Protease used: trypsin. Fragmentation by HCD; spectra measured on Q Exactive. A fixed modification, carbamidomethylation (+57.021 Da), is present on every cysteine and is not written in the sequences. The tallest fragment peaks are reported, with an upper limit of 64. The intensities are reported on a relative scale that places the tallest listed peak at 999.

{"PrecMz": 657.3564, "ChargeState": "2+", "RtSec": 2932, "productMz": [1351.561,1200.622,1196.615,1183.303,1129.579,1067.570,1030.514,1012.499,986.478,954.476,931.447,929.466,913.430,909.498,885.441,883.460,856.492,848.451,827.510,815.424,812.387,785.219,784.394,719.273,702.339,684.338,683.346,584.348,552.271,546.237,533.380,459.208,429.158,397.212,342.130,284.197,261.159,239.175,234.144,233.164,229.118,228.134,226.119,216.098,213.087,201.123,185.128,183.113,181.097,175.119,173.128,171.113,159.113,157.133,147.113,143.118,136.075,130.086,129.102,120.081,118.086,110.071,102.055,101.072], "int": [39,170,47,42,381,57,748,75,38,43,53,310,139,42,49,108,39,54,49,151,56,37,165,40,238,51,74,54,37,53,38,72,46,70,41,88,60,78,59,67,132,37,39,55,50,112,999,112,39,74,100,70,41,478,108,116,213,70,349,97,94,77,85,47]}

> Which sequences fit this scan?
IAVTNLRSPDEV
Match confidence: very strong

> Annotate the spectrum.
118.086 = y1, 459.208 = y4, 546.237 = y5, 702.339 = y6, 815.424 = y7, 929.466 = y8, 1030.514 = y9, 1129.579 = y10, 1200.622 = y11, 185.128 = b2, 284.197 = b3, 1067.570 = b10, 1196.615 = b11, 229.118 = y2-H2O, 684.338 = y6-H2O, 1012.499 = y9-H2O, 157.133 = a2, 143.118 = internal AV-CO, 171.113 = internal AV, 173.128 = internal VT-CO, 183.113 = internal VT-H2O, 201.123 = internal VT, 213.087 = internal PD, 216.098 = internal TN, 228.134 = internal NL, 342.130 = internal PDE, 429.158 = internal SPDE, 102.055 = imm(E)

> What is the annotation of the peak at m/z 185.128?
It is b2 at m/z 185.128: the first 2 residues (IA), charge 1+.